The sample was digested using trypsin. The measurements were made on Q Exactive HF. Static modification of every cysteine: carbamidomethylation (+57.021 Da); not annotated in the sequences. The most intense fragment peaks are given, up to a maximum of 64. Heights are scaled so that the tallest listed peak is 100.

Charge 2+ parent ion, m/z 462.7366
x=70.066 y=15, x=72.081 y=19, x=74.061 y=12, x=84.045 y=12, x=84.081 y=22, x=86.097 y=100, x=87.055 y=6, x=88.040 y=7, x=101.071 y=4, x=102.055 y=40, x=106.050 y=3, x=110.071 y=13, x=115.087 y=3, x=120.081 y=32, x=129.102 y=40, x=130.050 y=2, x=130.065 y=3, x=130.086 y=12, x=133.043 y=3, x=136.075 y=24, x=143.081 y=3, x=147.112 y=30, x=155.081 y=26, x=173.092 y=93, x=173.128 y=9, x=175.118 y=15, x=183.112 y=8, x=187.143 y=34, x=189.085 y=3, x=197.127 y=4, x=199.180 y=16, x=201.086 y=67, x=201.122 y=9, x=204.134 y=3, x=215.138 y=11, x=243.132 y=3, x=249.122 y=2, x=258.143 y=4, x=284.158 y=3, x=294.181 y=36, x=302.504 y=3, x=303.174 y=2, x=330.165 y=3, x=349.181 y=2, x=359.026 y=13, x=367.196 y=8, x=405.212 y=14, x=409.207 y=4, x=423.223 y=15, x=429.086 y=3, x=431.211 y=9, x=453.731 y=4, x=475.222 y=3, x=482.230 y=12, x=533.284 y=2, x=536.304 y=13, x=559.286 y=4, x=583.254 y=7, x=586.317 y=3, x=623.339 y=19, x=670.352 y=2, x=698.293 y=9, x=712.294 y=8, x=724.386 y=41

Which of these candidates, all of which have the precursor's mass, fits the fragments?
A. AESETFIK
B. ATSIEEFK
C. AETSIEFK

Choice C (AETSIEFK). How many b and y ions match? 3 for A, 4 for B and 7 for C.

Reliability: 99%
Assignments: 147.112 [y1+]; 294.181 [y2+]; 423.223 [y3+]; 536.304 [y4+]; 623.339 [y5+]; 724.386 [y6+]; 201.086 [b2+]; 129.102 [y1-H2O+]; 130.086 [y1-NH3+]; 405.212 [y3-H2O+]; 173.092 [a2+]; 453.731 [precursor-H2O++]; 173.128 [int SI-CO]; 183.112 [int SI-H2O]; 189.085 [int TS]; 201.122 [int SI]; 215.138 [int IE-CO]; 243.132 [int IE]; 330.165 [int SIE]; 431.211 [int ETSI]; 74.061 [Imm-T]; 84.045 [Imm-E-H2O]; 84.081 [Imm-K-NH3]; 86.097 [Imm-L/I]; 102.055 [Imm-E]; 120.081 [Imm-F]